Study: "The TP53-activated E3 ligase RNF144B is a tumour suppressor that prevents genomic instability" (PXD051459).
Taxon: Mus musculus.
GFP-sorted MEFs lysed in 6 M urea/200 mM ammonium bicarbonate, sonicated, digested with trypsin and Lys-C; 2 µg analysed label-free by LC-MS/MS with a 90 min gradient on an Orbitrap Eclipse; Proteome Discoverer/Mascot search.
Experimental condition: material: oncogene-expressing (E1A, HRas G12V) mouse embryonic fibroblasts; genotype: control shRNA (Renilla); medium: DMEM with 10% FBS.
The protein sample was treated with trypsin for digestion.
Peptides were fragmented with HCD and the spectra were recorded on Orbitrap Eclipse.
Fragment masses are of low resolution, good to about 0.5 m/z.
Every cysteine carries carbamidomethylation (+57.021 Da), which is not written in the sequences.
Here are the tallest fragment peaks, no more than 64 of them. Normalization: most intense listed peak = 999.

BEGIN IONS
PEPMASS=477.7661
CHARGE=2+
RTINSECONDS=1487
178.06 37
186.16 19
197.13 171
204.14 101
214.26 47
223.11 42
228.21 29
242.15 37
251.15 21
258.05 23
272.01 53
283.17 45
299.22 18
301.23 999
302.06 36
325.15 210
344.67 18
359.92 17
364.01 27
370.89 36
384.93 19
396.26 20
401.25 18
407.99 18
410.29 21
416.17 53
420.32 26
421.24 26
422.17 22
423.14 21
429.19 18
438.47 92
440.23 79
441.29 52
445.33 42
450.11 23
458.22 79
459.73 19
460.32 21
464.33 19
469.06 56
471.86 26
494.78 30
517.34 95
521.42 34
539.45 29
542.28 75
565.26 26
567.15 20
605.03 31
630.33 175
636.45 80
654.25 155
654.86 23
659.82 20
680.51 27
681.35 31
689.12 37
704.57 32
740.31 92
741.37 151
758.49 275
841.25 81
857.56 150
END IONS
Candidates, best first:
1. PVQLTDPGK 99%
PTMs: none | Formula: C42H71N11O14 | Calculated mass: 953.5182 Da | Precursor error: -0.6 ppm | Cleavages seen: 7 of 8 | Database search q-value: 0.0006 | Organism: Mus musculus | Observed mass: 953.518 Da
Ion assignments: {"186.16": "y2-H2O", "197.13": "b2", "204.14": "y2", "283.17": "y3-H2O", "301.23": "y3", "325.15": "b3", "410.29": "a4", "416.17": "y4", "438.47": "b4", "517.34": "y5", "539.45": "b5", "630.33": "y6", "654.25": "b6", "740.31": "y7-H2O", "741.37": "y7-NH3", "758.49": "y7", "857.56": "y8"}